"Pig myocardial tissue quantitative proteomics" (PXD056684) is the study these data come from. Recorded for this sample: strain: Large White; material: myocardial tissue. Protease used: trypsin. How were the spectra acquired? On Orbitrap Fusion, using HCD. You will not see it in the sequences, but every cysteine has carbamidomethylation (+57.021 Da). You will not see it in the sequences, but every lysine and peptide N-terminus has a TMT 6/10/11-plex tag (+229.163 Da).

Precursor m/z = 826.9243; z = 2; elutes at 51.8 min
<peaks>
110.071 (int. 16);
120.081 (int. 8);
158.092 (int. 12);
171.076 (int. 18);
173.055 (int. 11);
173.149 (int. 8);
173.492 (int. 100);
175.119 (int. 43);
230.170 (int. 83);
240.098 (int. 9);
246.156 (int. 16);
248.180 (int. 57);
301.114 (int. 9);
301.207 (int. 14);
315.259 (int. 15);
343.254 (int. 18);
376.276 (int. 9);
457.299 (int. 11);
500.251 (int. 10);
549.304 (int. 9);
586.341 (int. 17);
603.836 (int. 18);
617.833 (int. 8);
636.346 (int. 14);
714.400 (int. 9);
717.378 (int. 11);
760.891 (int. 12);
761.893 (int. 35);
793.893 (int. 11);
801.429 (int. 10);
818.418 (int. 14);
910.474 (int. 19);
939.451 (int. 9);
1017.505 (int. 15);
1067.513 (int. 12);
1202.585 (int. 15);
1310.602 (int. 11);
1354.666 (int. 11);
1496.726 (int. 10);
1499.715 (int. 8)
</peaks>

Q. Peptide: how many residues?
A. The peptide is 12 residues long.

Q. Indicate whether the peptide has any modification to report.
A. Negative.

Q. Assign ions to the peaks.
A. 175.119 is y1 +R, 636.346 is y5, 939.451 is y8 +SSE, 1067.513 is y9 +Q, 1310.602 is y11 +NE, 343.254 is b1 +L, 457.299 is b2 +N, 586.341 is b3 +E, 714.400 is b4 +Q, 801.429 is b5 +S, 1017.505 is b7 +SE, 1202.585 is b9 +AN, 158.092 is y1-17, 315.259 is a1, 818.418 is prec-17(2+), 230.170 is whole tag

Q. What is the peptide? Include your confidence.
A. LNEQSSEANLYR
Probability: 99%
Alternative assignments: none in contention

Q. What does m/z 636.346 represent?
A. m/z 636.346 is due to y5, that is, the last 5 residues (ANLYR), charge 1+.

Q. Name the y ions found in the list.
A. y1, y5, y8, y9 and y11.

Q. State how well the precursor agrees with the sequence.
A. Taking 826.9257 as the calculated m/z, the error equals -1.7 ppm.